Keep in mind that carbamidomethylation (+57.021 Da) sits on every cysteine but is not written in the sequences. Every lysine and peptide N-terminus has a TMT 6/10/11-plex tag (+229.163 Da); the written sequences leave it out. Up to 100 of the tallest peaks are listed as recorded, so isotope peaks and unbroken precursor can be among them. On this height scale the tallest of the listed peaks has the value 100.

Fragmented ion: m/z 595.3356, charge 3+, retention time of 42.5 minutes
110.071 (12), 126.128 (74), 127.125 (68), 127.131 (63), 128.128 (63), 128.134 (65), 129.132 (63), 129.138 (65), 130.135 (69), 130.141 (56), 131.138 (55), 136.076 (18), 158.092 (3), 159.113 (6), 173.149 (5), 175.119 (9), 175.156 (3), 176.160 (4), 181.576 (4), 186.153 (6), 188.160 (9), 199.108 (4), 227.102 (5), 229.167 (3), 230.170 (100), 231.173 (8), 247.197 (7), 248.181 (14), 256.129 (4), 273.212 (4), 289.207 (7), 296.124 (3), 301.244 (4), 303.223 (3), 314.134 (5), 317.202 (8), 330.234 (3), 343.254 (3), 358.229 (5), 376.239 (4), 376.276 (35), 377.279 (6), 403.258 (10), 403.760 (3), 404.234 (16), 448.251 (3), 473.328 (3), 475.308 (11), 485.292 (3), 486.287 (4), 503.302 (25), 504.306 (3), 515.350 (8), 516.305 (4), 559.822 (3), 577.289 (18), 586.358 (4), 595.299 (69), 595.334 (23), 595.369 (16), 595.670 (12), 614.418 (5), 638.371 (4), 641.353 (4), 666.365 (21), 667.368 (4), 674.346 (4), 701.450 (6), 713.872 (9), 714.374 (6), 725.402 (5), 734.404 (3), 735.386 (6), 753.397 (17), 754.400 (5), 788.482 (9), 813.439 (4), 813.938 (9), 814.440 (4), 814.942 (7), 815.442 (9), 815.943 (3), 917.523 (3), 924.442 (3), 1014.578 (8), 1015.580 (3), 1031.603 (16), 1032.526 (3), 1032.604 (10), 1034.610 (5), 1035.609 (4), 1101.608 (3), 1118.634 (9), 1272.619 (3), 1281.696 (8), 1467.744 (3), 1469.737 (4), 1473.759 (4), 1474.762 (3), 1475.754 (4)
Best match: SSVYSPESSVRK
Match probability: 99%
Lower-ranked matches: none found
PTMs: only the fixed ones
Molecular formula: C72[13C]8H132N18[15N]2O25
Calculated mass: 1782.9882 Da
Matched intensity: 78%
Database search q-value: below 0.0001
Species: Mus musculus
Observed mass: 1782.985 Da
Order taken from the database: P6-E7, S8-R11
Annotation: 126.128 reporter ion, 127.125 reporter ion, 127.131 reporter ion, 128.128 reporter ion, 128.134 reporter ion, 129.132 reporter ion, 129.138 reporter ion, 130.135 reporter ion, 130.141 reporter ion, 131.138 reporter ion, 136.076 imm. Y, 199.108 PE-28 internal, 227.102 PE internal, 230.170 cleaved tag, 231.173 cleaved tag M+1, 289.207 a(1), 296.124 SPE-18 internal, 314.134 SPE internal, 317.202 b(1), 376.239 a(2), 376.276 y(1), 377.279 y(1) M+1, 403.258 y(5)^2+, 403.760 y(5)^2+ M+1, 404.234 b(2), 475.308 a(3), 485.292 b(3)-18, 503.302 b(3), 504.306 b(3) M+1, 515.350 y(2)-17, 516.305 y(7)^2+, 559.822 y(8)^2+, 595.334 precursor^3+, 595.670 precursor^3+ M+1, 614.418 y(3)-17, 638.371 a(4), 641.353 y(9)^2+, 666.365 b(4), 667.368 b(4) M+1, 701.450 y(4)-17, 725.402 y(11)-18^2+, 734.404 y(11)^2+, 735.386 b(5)-18, 753.397 b(5), 754.400 b(5) M+1, 788.482 y(5)-17, 917.523 y(6)-17, 1014.578 y(7)-17, 1015.580 y(7)-17 M+1, 1031.603 y(7), 1032.604 y(7) M+1, 1101.608 y(8)-17, 1118.634 y(8), 1281.696 y(9)

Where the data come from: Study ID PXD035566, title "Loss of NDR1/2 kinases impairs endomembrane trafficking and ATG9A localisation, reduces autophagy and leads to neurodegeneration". Source species: Mus musculus. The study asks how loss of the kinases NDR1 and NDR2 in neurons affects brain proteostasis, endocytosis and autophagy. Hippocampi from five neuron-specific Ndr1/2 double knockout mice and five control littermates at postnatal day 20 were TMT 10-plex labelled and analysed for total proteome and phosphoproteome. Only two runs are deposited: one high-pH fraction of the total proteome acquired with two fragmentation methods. The sample: strain: C57BL/6J background; material: hippocampus; time: postnatal day 20; extract: total proteome (phospho-enrichment flow-through), high-pH reversed-phase fraction; tmt mix: 5 control and 5 Ndr1/2 double knockout hippocampi; fraction: high-pH fraction 4. The enzyme used for digestion was trypsin. Instrument: Orbitrap Eclipse; fragmentation: HCD.